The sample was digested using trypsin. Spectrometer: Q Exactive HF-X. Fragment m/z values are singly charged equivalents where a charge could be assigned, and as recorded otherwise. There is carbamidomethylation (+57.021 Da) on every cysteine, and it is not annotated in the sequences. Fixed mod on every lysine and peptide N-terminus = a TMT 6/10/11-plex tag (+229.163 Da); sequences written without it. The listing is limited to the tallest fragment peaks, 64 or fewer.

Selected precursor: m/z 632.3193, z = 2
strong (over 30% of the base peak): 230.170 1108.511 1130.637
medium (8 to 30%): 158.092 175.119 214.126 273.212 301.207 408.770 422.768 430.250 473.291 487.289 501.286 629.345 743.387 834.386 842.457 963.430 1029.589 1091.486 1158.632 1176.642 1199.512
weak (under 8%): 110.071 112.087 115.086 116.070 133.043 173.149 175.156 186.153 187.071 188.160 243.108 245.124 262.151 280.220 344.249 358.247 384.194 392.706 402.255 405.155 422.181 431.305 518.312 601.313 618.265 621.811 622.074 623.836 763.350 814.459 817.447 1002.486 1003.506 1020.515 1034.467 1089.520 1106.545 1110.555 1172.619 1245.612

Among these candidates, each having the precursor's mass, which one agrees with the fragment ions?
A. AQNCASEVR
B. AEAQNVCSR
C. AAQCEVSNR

AEAQNVCSR, labeled B. b and y ions matched to peaks: 4 for A, 14 for B and 4 for C.

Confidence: high, 99%
Annotated peaks: 230.170 cleaved tag; 743.387 b5; 175.119 y1; 629.345 b4; 473.291 a3; 430.250 b2; 834.386 y7; 301.207 b1; 963.430 y8; 842.457 b6; 501.286 b3; 158.092 y1-NH3; 273.212 a1; 405.155 y3-NH3; 1089.520 b8; 133.043 immonium C(cam); 112.087 immonium R-NH3; 262.151 y2; 402.255 a2; 763.350 y6; 618.265 y5-NH3; 1002.486 b7; 422.181 y3; 814.459 a6; 245.124 y2-NH3